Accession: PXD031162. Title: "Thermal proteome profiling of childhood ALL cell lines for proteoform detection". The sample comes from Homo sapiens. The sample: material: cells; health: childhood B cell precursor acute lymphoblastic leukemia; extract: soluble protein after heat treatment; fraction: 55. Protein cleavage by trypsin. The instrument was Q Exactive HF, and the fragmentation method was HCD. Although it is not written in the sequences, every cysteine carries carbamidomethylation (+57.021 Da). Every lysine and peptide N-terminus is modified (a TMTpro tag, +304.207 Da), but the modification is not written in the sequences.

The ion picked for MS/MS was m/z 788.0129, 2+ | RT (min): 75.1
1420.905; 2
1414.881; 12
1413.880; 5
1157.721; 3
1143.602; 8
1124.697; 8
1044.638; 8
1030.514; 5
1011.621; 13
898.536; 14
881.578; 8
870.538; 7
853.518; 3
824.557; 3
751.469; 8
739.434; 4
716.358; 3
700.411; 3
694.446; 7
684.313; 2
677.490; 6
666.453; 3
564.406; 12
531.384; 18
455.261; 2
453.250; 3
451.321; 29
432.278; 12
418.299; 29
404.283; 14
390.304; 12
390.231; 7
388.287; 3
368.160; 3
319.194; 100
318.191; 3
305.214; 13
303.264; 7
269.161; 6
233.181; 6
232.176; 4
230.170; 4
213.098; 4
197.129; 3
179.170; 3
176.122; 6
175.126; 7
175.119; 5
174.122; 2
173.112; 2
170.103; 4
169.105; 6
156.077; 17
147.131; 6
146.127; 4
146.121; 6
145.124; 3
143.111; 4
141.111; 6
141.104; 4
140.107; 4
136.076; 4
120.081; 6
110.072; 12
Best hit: LLYGFLIK (99%)
Modified residues: only the fixed ones
Chemical formula: C66[13C]14H129N11[15N]4O16
Calculated monoisotopic mass: 1574.0093 Da
Mass error: +1.2 ppm
Cleavages seen: 7 of 7
Protein: Nicastrin (NCSTN, Q92542)
Taxon: Homo sapiens
Stretches of unproven order: none
Annotated peaks:
- 418.299: b1
- 451.321: y1
- 531.384: b2
- 898.536: b5
- 1011.621: b6
- 305.214: tag ion
- 390.304: a1
- 564.406: y2
- 751.469: b4
- 881.578: y5
- 1044.638: y6
- 1124.697: b7
- 694.446: b3
- 870.538: a5
- 677.490: y3
- 120.081: immonium F
- 136.076: immonium Y
- 1157.721: y7
- 666.453: a3
- 368.160: internal-YGF
- 824.557: y4